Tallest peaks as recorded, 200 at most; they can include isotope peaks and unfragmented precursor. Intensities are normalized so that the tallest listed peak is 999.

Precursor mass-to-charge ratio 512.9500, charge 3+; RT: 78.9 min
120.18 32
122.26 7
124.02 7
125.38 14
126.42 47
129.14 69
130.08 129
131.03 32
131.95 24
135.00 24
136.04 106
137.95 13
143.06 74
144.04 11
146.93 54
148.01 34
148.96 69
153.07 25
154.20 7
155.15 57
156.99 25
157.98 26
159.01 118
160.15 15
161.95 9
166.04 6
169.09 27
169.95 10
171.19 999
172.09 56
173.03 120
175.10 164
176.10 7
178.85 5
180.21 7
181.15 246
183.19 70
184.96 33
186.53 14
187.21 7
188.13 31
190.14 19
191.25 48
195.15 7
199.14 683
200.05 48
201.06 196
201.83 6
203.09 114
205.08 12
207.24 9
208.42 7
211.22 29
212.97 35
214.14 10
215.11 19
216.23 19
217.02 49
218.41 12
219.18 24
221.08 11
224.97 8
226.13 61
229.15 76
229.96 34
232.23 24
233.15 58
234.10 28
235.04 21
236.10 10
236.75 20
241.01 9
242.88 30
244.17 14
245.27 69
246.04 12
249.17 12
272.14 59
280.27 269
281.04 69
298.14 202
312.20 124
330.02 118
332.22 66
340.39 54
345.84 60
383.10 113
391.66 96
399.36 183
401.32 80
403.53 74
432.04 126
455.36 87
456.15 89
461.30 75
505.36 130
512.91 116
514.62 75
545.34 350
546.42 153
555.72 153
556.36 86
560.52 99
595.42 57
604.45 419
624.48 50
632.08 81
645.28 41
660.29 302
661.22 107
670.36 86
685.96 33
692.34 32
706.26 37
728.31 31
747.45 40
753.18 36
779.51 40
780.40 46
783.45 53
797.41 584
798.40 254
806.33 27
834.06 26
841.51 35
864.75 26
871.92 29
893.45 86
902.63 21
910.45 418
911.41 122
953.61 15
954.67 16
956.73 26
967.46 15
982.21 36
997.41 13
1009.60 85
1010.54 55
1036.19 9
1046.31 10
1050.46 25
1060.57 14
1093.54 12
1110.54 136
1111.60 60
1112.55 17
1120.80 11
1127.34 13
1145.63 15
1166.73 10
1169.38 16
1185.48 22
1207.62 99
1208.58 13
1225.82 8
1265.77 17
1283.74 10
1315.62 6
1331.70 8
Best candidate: VVMPTVLHDIAWR (high)
Precursor mass error: -0.1 ppm
Explained intensity: 53%
Bonds covered: 9 of 12
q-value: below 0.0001
From protein: Acyl-CoA dehydrogenase (MSMEG_4826, A0R1P4)
Location: 339-351
Species: Mycolicibacterium smegmatis
Measured neutral mass: 1535.828 Da
Stretches of unproven order: I10-W12
Interpreted peaks: 159.01 imm W, 171.19 a2, 175.10 y1, 181.15 b2-H2O or y2²⁺, 199.14 b2, 312.20 b3-H2O, 330.02 b3, 399.36 y6²⁺, 456.15 y7²⁺, 505.36 y8²⁺, 545.34 y4, 546.42 y4 isotope, 555.72 y9²⁺, 604.45 y10²⁺, 660.29 y5, 661.22 y5 isotope, 797.41 y6, 798.40 y6 isotope, 893.45 y7-NH3, 910.45 y7, 911.41 y7 isotope, 1009.60 y8, 1010.54 y8 isotope, 1110.54 y9, 1111.60 y9 isotope, 1207.62 y10, 1208.58 y10 isotope

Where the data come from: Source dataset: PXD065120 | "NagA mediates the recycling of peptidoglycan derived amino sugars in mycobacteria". Sampled organism(s): Mycolicibacterium smegmatis. Sample details: material: whole cells; medium: Middlebrook 7H9; time: mid-exponential phase (OD600 0.8); genotype: nagA deletion mutant. The digesting enzyme was trypsin. Mass spectrometer: Orbitrap Fusion. Fragments were measured at unit resolution, so match them within 0.5 m/z.